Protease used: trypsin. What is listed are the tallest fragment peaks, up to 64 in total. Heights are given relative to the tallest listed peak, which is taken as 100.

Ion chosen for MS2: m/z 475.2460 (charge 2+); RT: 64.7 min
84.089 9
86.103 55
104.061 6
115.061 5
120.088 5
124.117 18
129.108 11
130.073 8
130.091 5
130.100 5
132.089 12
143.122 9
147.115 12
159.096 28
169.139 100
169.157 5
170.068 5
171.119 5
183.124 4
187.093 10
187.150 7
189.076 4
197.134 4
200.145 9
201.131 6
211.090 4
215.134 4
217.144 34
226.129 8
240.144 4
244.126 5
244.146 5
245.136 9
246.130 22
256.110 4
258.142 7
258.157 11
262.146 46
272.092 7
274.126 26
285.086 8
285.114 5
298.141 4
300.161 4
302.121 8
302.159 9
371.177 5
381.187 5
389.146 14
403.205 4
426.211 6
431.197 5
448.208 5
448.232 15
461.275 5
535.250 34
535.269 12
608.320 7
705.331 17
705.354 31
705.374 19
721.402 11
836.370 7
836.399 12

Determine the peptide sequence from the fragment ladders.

The precursor's neutral mass is 948.477 Da, given m/z 475.2460 and charge 2+.

y series, reading in from the C-terminus, initial value water plus a proton (19.018):
y1 147.115: +128.097 = K
y2 262.146: +115.031 = D
y3 448.208: +186.062 = W
y4 535.250: +87.042 = S
y6 705.354: +170.104 = perhaps A + V, or G + L/I (order unknown)
y7 836.399: +131.045 = M
Intact peptide (MH+) less the final y ion: 113.09 = L/I

Beginning at a proton (1.007), read the b ions from the N-terminus:
b2 245.136: +244.129 = perhaps F + P, or L/I + M (order unknown)
b3 302.159: +57.023 = G

The complement of y 535.250 lies 113.08 from b 302.159: L/I

The matched peptide is LMGISWDK, calculated mass 948.474 Da. The ladders do not distinguish L from I.

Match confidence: high, 99%
Assigned peaks: 130.091 y1-NH3, 147.115 y1, 217.144 a2, 244.126 y2-H2O, 245.136 b2, 258.142 int GIS, 262.146 y2, 302.159 b3, 389.146 int SWD, 431.197 y3-NH3, 448.208 y3, 535.250 y4, 705.354 y6, 836.399 y7